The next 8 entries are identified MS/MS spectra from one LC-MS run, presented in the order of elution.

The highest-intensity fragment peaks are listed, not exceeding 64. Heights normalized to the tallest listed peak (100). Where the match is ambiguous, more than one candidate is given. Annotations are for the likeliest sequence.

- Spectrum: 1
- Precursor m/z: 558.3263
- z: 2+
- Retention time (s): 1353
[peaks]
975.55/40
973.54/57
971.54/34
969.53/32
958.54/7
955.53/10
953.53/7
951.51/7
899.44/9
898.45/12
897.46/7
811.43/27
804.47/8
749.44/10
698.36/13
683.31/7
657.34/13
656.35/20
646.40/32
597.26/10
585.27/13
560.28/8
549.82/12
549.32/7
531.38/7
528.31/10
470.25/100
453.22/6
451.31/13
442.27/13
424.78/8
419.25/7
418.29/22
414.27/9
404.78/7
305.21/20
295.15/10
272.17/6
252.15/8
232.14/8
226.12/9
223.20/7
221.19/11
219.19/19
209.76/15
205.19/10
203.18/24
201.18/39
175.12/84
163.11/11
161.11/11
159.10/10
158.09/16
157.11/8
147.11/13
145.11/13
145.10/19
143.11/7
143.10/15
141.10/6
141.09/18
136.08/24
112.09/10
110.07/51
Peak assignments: 470.25 is y4, 175.12 is y1, 110.07 is immonium H, 646.40 is b3, 418.29 is b1, 305.21 is intact tag, 158.09 is y1-NH3, 585.27 is y5, 698.36 is y6, 549.82 is prec-NH3²⁺, 112.09 is immonium R-NH3, 295.15 is y2-NH3, 157.11 is y1-H2O, 804.47 is b5, 549.32 is prec-H2O²⁺, 531.38 is b2, 453.22 is y4-NH3
Top candidate: [+304.2054]-LLDASHR (confidence 0.98)

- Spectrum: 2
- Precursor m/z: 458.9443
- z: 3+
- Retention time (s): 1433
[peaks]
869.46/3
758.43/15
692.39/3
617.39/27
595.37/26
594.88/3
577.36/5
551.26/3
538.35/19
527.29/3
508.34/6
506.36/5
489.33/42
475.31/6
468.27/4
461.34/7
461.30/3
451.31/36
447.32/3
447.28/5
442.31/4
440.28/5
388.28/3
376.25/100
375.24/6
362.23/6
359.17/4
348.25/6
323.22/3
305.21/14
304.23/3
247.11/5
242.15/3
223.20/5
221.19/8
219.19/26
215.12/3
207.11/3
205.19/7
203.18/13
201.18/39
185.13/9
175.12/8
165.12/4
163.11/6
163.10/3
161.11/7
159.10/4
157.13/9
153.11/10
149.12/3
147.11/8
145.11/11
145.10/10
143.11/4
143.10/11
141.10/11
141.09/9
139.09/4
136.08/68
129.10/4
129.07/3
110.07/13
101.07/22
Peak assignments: 376.25 is b1, 136.08 is immonium Y, 489.33 is b2, 451.31 is y1, 617.39 is b3, 595.37 is y3, 101.07 is immonium Q, 538.35 is y2, 758.43 is y4, 305.21 is intact tag, 461.34 is a2, 348.25 is a1, 577.36 is y3-H2O, 242.15 is internal-IQ, 869.46 is y5-NH3
Top candidate: [+304.2054]-AIQYGSK[+304.2054] (confidence 0.99)

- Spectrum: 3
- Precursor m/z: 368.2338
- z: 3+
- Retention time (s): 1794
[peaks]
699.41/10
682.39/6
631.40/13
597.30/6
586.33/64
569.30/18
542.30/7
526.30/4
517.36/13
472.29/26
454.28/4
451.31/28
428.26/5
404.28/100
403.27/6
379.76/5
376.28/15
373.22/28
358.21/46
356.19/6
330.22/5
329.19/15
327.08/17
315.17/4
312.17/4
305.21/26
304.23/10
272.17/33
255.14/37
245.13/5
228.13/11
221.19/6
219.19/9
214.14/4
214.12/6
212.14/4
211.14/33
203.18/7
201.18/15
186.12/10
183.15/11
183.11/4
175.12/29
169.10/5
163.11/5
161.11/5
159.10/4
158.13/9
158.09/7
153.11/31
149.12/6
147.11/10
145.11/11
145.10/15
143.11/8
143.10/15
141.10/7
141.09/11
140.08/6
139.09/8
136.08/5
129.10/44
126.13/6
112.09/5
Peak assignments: 404.28 is b1, 586.33 is y5, 255.14 is y2-NH3, 272.17 is y2, 175.12 is y1, 373.22 is y3, 305.21 is intact tag, 472.29 is y4, 569.30 is y5-NH3, 376.28 is a1, 517.36 is b2, 631.40 is b3, 228.13 is y4-NH3²⁺, 186.12 is internal-NV-CO, 699.41 is y6, 158.09 is y1-NH3, 214.12 is internal-NV, 356.19 is y3-NH3, 682.39 is y6-NH3, 112.09 is immonium R-NH3, 454.28 is y4-H2O, 315.17 is internal-NVT
Top candidate: [+304.2054]-VINVTPR (confidence 0.99)

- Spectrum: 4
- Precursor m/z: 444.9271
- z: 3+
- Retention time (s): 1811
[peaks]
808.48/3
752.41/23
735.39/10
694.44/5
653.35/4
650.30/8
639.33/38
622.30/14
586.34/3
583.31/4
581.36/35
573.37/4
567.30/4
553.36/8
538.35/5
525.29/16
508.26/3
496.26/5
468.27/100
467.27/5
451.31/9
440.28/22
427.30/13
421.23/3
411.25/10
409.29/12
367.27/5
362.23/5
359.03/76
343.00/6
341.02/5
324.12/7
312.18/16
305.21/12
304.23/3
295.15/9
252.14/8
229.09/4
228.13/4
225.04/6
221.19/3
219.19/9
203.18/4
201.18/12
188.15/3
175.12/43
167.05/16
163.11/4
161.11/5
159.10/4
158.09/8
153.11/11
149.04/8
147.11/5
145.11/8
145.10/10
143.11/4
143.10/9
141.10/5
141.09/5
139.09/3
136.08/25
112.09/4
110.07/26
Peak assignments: 468.27 is b1, 175.12 is y1, 639.33 is y5, 581.36 is b2, 110.07 is immonium H, 136.08 is immonium Y, 752.41 is y6, 440.28 is a1, 525.29 is y4, 312.18 is y2, 622.30 is y5-NH3, 305.21 is intact tag, 735.39 is y6-NH3, 411.25 is y3, 295.15 is y2-NH3, 553.36 is a2, 158.09 is y1-NH3, 694.44 is b3, 229.09 is internal-NN, 112.09 is immonium R-NH3, 228.13 is internal-LN, 508.26 is y4-NH3, 808.48 is b4
Top candidate: [+304.2054]-YILNNVHR (confidence 0.99)

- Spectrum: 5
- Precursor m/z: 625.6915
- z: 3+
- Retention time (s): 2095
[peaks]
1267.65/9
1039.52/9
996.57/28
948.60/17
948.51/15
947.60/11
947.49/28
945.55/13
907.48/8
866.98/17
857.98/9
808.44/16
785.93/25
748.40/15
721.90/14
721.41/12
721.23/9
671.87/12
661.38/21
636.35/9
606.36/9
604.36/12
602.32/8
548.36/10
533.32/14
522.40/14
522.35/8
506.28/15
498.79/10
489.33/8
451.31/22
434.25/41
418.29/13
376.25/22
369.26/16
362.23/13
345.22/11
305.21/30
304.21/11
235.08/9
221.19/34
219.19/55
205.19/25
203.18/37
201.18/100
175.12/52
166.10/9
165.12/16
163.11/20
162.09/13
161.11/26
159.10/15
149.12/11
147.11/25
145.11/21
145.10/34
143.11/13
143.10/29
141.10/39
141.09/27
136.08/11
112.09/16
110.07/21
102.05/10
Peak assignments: 175.12 is y1, 434.25 is b1, 305.21 is intact tag, 996.57 is y5, 661.38 is b4, 112.09 is immonium R-NH3, 808.44 is b5, 533.32 is b2, 721.90 is y10²⁺ isotope, 721.41 is y10²⁺, 604.36 is b3, 671.87 is y9²⁺, 136.08 is immonium Y, 304.21 is y2²⁺, 498.79 is y5²⁺, 102.05 is immonium E, 636.35 is y8²⁺
Top candidate: [+304.2054]-EVAGFAPYEK[+304.2054]R (confidence 0.99)

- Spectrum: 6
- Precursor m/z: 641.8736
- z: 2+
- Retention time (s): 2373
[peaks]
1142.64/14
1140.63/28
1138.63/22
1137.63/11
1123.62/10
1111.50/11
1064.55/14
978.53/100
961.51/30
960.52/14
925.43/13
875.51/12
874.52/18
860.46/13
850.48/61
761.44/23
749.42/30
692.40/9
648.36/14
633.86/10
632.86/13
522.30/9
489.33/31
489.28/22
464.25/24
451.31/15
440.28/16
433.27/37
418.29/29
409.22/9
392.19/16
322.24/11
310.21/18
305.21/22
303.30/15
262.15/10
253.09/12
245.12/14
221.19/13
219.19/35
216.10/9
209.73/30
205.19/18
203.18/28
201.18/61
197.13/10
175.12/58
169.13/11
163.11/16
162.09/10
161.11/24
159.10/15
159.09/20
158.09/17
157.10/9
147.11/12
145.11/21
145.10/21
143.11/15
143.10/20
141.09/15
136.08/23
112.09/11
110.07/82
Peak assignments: 850.48 is y8, 175.12 is y1, 433.27 is b1, 749.42 is y7, 761.44 is b5, 305.21 is intact tag, 874.52 is b6, 158.09 is y1-NH3, 392.19 is y3-NH3, 245.12 is y2-NH3, 648.36 is b4, 632.86 is prec-H2O²⁺, 112.09 is immonium R-NH3, 262.15 is y2, 409.22 is y3, 692.40 is y6, 216.10 is internal-TGG, 522.30 is y4
Top candidate: [+304.2054]-QTGGLLFSR (confidence 0.99)

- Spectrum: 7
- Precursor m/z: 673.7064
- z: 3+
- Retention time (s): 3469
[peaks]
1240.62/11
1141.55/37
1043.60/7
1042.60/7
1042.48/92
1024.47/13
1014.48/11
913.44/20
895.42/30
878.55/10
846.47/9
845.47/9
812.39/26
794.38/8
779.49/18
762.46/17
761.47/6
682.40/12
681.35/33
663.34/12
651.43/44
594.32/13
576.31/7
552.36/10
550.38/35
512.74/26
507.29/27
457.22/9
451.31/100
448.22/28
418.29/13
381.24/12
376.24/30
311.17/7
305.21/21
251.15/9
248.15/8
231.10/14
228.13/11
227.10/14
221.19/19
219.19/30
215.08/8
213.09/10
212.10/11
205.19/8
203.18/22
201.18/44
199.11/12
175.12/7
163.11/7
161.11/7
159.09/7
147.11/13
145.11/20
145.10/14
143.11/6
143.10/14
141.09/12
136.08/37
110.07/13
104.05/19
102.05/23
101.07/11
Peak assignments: 451.31 is y1, 1042.48 is b7, 651.43 is y3, 1141.55 is b8, 550.38 is y2, 681.35 is b4, 376.24 is b1, 895.42 is b6-H2O, 507.29 is b2, 812.39 is b5, 102.05 is immonium E, 305.21 is intact tag, 913.44 is b6, 104.05 is immonium M, 779.49 is y4, 762.46 is y4-NH3, 231.10 is internal-TE, 1024.47 is b7-H2O, 594.32 is b3, 381.24 is y4-H2O²⁺, 663.34 is b4-H2O, 101.07 is immonium Q, 1240.62 is b9, 1014.48 is a7, 228.13 is internal-VQ, 213.09 is internal-TE-H2O, 878.55 is y5, 794.38 is b5-H2O, 576.31 is b3-H2O, 761.47 is y4-H2O
Top candidate: [+304.2054]-AMSSMTEVVQTVK[+304.2054] (confidence 0.99)

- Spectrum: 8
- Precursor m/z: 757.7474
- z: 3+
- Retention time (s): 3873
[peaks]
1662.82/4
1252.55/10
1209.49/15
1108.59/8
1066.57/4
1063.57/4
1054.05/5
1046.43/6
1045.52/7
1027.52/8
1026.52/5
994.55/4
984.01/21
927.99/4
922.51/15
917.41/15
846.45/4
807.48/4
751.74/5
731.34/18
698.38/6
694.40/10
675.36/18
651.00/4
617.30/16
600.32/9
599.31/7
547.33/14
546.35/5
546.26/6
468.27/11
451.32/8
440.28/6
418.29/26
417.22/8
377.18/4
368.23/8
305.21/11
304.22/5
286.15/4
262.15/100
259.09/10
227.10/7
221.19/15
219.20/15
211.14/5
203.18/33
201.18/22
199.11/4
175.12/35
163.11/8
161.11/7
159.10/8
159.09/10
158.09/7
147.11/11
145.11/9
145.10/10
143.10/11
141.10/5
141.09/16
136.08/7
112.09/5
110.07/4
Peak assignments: 175.12 is y1, 418.29 is b1, 675.36 is y8²⁺, 731.34 is y6, 617.30 is y5, 922.51 is b5, 917.41 is y7, 547.33 is b2, 694.40 is b3, 159.09 is immonium W, 417.22 is y3, 158.09 is y1-NH3, 546.26 is y4, 751.74 is prec-H2O³⁺, 112.09 is immonium R-NH3, 807.48 is b4, 286.15 is y2-NH3
Top candidate: [+304.2054]-LEFLDK[+304.2054]WNAENQR (confidence 0.99)

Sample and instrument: The origin of the sample is Triticum aestivum. Recorded for this sample: strain: near-isogenic line pair qDSI.4B.1-8; material: flag leaf; time: 7 days after anthesis; fraction: 8. The digest was prepared with trypsin. The mass spectrometer was Q Exactive HF.